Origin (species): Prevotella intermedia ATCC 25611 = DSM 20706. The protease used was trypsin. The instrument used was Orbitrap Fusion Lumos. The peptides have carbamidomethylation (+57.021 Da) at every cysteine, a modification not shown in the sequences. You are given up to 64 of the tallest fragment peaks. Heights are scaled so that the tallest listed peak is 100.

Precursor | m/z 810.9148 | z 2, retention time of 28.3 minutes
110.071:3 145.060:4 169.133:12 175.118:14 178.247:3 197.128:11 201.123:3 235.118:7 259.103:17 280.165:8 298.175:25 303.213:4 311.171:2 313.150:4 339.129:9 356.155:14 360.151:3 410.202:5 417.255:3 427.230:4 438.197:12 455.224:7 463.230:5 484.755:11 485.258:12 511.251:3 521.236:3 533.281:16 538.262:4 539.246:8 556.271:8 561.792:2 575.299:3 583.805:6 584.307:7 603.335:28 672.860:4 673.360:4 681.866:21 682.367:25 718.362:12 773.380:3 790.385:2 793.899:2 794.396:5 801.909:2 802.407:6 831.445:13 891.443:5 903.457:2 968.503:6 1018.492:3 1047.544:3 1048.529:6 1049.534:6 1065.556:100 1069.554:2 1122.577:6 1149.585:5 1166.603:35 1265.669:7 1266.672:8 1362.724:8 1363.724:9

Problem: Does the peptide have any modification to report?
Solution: No, none to report.

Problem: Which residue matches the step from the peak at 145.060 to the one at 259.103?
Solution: Difference 114.043, in line with asparagine (N) (residue mass 114.043).

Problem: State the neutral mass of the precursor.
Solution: With 1.00728 as the proton mass, (m/z − 1.00728) × 2 = 1619.815 Da.

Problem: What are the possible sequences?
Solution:
* SGNPVTPHLDWNKR (99%)

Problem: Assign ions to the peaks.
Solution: 1065.56 = y8 | 1166.60 = y9 | 603.34 = y4 | 682.37 = y11^2+ M+1 | 298.18 = PVT internal | 681.87 = y11^2+ | 259.10 = b3 | 533.28 = y8^2+ | 175.12 = y1 | 356.16 = b4 | 831.45 = y6 | 438.20 = b5-NH3 | 169.13 = PV-CO internal | 485.26 = y7^2+ M+1 | 718.36 = y5 | 484.76 = y7^2+ | 197.13 = PV internal | 1363.72 = y11 M+1 | 339.13 = b4-NH3 | 556.27 = b6 | 280.17 = PVT-H2O internal | 1362.72 = y11 | 539.25 = b6-NH3 | 1266.67 = y10 M+1 | 584.31 = y9^2+ M+1 | 455.22 = b5 | 235.12 = PH internal | 1265.67 = y10 | 968.50 = y7 | 583.81 = y9^2+ | 802.41 = prec-NH3^2+ | 1049.53 = y8-NH3 M+1 | 1048.53 = y8-NH3 | 1149.59 = y9-NH3 | 463.23 = PHLD internal | 427.23 = a5 | 673.36 = y11-H2O^2+ M+1 | 672.86 = y11-H2O^2+ | 538.26 = b6-H2O | 303.21 = y2 | 145.06 = b2 | 1018.49 = b10 | 110.07 = imm(H) | 201.12 = VT internal | 1047.54 = y8-H2O | 417.26 = y3 | 801.91 = prec-H2O^2+ | 311.17 = NPV internal | 790.39 = b8

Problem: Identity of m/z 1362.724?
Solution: The m/z 1362.724 peak is y11, meaning the last 11 residues (PVTPHLDWNKR), charge 1+.

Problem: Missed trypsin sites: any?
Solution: 1: after K13.

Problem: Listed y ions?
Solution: y1, y2, y3, y4, y5, y6, y7, y8, y9, y10 and y11.